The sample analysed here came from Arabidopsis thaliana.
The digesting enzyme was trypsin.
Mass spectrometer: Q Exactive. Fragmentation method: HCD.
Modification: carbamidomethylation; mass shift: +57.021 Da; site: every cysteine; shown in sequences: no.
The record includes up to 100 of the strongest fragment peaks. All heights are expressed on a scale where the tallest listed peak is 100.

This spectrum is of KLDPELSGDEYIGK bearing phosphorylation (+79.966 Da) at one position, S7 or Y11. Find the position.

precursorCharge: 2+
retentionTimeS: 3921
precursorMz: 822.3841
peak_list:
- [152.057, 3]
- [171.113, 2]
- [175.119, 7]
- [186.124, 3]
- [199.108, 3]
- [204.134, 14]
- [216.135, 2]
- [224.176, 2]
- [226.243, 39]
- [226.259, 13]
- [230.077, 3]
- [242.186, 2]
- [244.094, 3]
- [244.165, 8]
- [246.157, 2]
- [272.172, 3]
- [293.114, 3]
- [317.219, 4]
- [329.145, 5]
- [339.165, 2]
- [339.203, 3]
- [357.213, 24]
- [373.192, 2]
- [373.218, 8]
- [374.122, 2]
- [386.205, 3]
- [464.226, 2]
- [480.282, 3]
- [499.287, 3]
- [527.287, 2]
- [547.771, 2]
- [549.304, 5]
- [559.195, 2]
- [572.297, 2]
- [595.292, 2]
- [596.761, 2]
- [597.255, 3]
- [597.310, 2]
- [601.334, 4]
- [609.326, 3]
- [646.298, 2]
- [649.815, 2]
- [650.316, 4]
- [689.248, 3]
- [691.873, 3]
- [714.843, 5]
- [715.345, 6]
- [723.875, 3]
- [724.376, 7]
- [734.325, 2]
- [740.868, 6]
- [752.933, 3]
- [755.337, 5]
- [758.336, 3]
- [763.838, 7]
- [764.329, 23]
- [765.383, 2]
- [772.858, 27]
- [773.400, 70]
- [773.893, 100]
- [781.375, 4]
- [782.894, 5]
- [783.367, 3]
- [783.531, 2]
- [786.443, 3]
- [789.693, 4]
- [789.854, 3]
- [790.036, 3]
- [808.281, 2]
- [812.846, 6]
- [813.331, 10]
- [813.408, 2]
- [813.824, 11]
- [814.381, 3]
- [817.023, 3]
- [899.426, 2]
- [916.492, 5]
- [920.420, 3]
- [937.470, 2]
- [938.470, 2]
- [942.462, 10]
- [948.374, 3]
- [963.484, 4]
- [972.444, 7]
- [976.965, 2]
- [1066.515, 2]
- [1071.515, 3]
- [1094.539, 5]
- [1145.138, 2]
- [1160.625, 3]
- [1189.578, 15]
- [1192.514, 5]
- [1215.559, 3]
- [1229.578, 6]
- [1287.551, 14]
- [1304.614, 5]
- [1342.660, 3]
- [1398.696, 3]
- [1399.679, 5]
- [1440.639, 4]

Site: S7. Peptide: KLDPELS[Phospho]GDEYIGK. When tested against y5+ at 609.326, y7+ at 781.375 and b8+ at 920.420, the placement at S7 holds and the placement at Y11 does not.

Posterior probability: 0.99
Fragment annotation:
  204.134 y2+ +GK
  317.219 y3+ +I
  480.282 y4+ +Y
  609.326 y5+ +E
  781.375 y7+ +GD
  948.374 y8+ +S[Phospho]
  1287.551 y11+ +PEL
  758.336 y13++ +LD
  242.186 b2+ +KL
  357.213 b3+ +D
  920.420 b8+
  1440.639 b12+
  186.124 y2-H2O+
  963.484 y9-H3PO4+
  1189.578 y11-H3PO4+
  595.292 y11-H3PO4++
  1304.614 y12-H3PO4+
  224.176 b2-H2O+
  339.203 b3-H2O+
  937.470 b9-H3PO4+
  1066.515 b10-H3PO4+
  1229.578 b11-H3PO4+
  1342.660 b12-H3PO4+
  1399.679 b13-H3PO4+
  773.400 precursor-H3PO4++
  938.470 b9-H3PO4+ isotope